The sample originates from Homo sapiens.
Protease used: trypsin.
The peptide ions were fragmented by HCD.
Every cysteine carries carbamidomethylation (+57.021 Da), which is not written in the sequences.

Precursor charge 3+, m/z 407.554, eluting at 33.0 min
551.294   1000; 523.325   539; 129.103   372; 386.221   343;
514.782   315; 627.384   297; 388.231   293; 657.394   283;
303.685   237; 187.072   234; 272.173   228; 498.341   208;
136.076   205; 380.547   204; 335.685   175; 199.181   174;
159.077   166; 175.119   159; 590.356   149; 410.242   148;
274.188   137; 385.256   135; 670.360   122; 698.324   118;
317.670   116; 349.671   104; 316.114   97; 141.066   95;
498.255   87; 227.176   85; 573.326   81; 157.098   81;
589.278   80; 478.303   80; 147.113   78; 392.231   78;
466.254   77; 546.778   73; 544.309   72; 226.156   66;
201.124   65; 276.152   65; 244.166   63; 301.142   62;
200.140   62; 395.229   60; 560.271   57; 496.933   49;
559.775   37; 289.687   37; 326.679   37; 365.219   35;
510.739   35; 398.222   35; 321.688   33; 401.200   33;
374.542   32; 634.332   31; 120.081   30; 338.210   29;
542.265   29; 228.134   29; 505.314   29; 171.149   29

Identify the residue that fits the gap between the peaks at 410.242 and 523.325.
The gap equals 113.083 and corresponds to leucine or isoleucine (L/I), which has a residue mass of 113.084.

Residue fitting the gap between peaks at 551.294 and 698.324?
The spacing of 147.030 matches methionine (M) with oxidation, whose residue mass is 147.035.

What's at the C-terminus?
Arginine (R).

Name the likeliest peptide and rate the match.
KPPSLM(ox)YNVR (prob. 0.99)

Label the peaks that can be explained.
y1+	175.119
y2+	274.188
y3+	388.231
y4+	551.294
y4++	276.152
y5+	698.324
y5++	349.671
y8++	498.255
y9++	546.778
b2+	226.156
b4+	410.242
b5+	523.325
b6+	670.360
b6++	335.685
y5-CH4SO+	634.332
y5-CH4SO++	317.670
y8-CH4SO++	466.254
y9-CH4SO++	514.782
b4-H2O+	392.231
b5-H2O+	505.314
b6-H2O++	326.679
parent-CH4SO+++	386.221
internal-PPSL	395.229
internal-PPSLM(ox)	542.265
Y immonium	136.076

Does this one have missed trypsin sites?
Missed sites: 0.

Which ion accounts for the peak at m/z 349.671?
The peak at m/z 349.671 is the ion y5++, which here means the last 5 residues (MYNVR), charge 2+.